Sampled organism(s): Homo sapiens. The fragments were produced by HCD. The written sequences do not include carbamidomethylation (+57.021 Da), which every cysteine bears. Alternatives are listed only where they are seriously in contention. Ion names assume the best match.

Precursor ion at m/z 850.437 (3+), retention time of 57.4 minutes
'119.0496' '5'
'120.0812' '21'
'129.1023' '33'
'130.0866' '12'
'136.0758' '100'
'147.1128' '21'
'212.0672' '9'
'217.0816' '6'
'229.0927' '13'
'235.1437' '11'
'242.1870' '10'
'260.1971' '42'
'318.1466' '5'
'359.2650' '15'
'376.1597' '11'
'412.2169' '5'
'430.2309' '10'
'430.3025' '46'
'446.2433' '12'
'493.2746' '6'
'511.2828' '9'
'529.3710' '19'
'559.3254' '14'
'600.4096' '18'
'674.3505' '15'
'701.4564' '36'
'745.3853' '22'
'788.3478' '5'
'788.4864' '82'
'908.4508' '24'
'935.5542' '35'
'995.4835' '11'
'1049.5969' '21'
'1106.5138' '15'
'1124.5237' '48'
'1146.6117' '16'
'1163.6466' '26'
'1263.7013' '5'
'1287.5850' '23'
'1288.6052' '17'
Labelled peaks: y1 at 147.1128; y2 at 260.1971; y3 at 359.2650; y4 at 430.3025; y5 at 529.3710; y6 at 600.4096; y7 at 701.4564; y8 at 788.4864; y9 at 935.5542; y10 at 1049.5969; y11 at 1163.6466; b4 at 446.2433; b5 at 559.3254; b6 at 674.3505; b7 at 745.3853; b8 at 908.4508; b9 at 995.4835; b10 at 1124.5237; b11 at 1287.5850; y1-H2O at 129.1023; y1-NH3 at 130.0866; y2-H2O at 242.1870; y11-NH3 at 1146.6117; b10-H2O at 1106.5138; int(SE) at 217.0816; int(NN) at 229.0927; int(SMV) at 318.1466; int(NNF) at 376.1597; F immonium at 120.0812; Y immonium at 136.0758
Shortlist:
* KSMVLDAYSEYVNNFSTAVAVLK, 0.99
Calculated monoisotopic mass: 2548.2883 Da | Bond coverage: 19 of 22 | Taxon: Homo sapiens